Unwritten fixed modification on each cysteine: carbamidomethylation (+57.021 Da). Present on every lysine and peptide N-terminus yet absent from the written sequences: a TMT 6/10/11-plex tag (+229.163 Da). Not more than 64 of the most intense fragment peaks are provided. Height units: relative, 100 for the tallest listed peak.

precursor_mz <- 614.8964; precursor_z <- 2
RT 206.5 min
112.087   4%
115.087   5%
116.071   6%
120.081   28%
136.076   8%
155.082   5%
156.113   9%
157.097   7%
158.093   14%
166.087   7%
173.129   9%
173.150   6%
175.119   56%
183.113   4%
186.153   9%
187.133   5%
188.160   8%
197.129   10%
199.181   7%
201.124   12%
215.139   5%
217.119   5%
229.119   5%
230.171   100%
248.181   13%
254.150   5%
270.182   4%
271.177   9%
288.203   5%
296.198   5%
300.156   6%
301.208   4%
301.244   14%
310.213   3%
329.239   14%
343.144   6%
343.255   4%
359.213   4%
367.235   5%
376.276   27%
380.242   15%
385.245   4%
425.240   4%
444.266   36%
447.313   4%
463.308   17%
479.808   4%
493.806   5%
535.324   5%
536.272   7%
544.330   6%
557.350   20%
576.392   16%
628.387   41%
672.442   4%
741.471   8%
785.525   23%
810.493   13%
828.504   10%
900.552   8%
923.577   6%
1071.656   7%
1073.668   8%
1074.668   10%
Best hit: VDLAISLLR
Chance of being right: 99%
Mods: only the fixed ones
Chemical formula: C53[13C]4H102N13[15N]O15
Calculated mass: 1227.7754 Da
Precursor mass error: +2.3 ppm
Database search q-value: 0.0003
Measured neutral mass: 1227.778 Da
Order not shown by the fragments: none
Annotated peaks: y1 at 175.119, y2 at 288.203, y5^2 at 301.208, y6 at 672.442, y7 at 785.525, y8 at 900.552, b1 at 329.239, b2 at 444.266, b3 at 557.350, b4 at 628.387, b5 at 741.471, b6 at 828.504, y1-NH3 at 158.093, y2-NH3 at 271.177, b6-H2O at 810.493, b7-H2O at 923.577, a1 at 301.244, int(DLA) at 300.156, int(LAIS) at 385.245, imm(R-NH3) at 112.087, cleaved tag at 230.171

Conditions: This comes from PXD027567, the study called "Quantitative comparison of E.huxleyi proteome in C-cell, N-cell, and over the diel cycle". The origin of the sample is Emiliania huxleyi. For digestion, trypsin was used. MS instrument: Q Exactive HF | fragmentation: HCD.